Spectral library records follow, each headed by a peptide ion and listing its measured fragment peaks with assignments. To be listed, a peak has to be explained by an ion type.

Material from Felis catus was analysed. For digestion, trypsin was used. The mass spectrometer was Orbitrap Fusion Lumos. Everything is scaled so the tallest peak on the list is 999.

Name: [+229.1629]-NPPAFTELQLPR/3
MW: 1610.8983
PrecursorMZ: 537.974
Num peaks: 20
102.055 147 E immonium
120.081 846 F immonium
175.119 195 y1+
225.124 150 EL-H2O internal
230.170 371 tag ion
243.134 158 EL internal
255.145 191 y2-NH3+
272.172 319 y2+
344.213 789 b1+
385.256 224 y3+
441.266 194 b2+
513.315 565 y4+
581.361 192 a4+
609.357 999 b4+
626.398 672 y5+
755.441 475 y6+
756.426 395 b5+
839.463 145 b6-H2O+
856.489 427 y7+
986.516 241 b7+
Assignment confidence: confident

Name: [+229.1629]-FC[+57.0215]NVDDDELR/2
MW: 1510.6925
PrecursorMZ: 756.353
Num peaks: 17
175.118 554 y1+
230.169 999 tag ion
288.202 635 y2+
349.244 121 a1+
377.238 150 b1+
417.244 436 y3+
532.272 271 y4+
647.299 349 y5+
651.311 253 b3+
722.383 147 a4+
750.379 126 b4+
762.323 113 y6+
865.401 255 b5+
980.429 330 b6+
1095.456 444 b7+
1135.466 161 y9+
1224.498 285 b8+
Assignment confidence: confident

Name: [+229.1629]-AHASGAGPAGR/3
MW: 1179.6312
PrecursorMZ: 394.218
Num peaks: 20
110.071 442 H immonium
175.119 306 y1+
219.636 804 b2++
230.170 256 tag ion
232.139 153 y2+
255.155 170 b3++
273.211 269 a1+
289.664 281 b4-H2O++
298.671 266 b4++
301.207 556 b1+
303.177 289 y3+
318.175 237 b5-H2O++
327.181 450 b5++
400.230 216 y4+
410.272 235 a2+
438.266 999 b2+
457.252 494 y5+
528.286 265 y6+
585.308 272 y7+
672.339 422 y8+
Assignment confidence: confident